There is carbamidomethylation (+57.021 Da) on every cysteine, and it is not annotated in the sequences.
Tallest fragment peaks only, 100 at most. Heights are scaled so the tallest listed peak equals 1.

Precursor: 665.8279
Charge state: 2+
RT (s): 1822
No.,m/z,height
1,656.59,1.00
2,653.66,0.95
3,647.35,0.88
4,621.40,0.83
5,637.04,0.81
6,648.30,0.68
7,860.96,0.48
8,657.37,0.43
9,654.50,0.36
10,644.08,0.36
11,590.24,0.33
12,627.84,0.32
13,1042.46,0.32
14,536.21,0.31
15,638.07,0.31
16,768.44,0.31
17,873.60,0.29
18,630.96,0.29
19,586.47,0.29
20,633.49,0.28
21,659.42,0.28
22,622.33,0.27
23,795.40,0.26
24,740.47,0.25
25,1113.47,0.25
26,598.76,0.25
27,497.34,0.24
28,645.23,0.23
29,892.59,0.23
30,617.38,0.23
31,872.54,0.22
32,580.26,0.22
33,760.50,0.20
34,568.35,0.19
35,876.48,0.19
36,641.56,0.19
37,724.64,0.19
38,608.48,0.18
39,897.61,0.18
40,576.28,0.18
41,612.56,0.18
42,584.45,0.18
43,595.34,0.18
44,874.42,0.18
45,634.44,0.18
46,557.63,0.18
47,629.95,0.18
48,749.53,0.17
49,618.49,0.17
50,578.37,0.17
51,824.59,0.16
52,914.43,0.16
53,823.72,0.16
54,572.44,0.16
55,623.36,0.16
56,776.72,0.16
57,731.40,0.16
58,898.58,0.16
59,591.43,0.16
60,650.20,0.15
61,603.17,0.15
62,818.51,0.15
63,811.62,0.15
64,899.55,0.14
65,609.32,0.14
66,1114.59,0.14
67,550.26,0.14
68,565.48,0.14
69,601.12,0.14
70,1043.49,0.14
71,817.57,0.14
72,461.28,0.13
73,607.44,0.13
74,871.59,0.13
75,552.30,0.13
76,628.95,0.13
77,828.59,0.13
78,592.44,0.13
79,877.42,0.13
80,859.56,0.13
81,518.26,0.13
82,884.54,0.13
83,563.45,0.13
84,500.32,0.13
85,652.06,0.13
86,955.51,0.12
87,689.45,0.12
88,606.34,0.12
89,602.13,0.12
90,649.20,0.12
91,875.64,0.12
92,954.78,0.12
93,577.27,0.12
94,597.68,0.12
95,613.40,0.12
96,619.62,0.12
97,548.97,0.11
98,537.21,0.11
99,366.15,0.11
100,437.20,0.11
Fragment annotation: 580.26 = y5, 795.40 = y7 +KS, 366.15 = b3 +SFM, 437.20 = b4 +A, 536.21 = b5 +V, 914.43 = b8 +KSY, 1042.46 = b9 +Q, 1113.47 = b10 +A, 621.40 = b11^2 +Q, 518.26 = b5-H2O, 656.59 = precursor-H2O^2, 537.21 = b5 iso1, 1043.49 = b9 iso1, 1114.59 = b10 iso1
Suggested sequence: SFMAVKSYQAQA
Conf.: firm, 99%
Not ruled out: none in contention
Formula: C59H91N15O18S; Cleavages seen: 8 of 11; Specificity: one end was not made by the enzyme

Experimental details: Sample details: run type: standard; material: synthetic tryptic peptide pool. Instrument and fragmentation method: Orbitrap Fusion ETD, CID. Fragment masses are of low resolution, good to about 0.5 m/z. Origin: chemical peptide synthesis.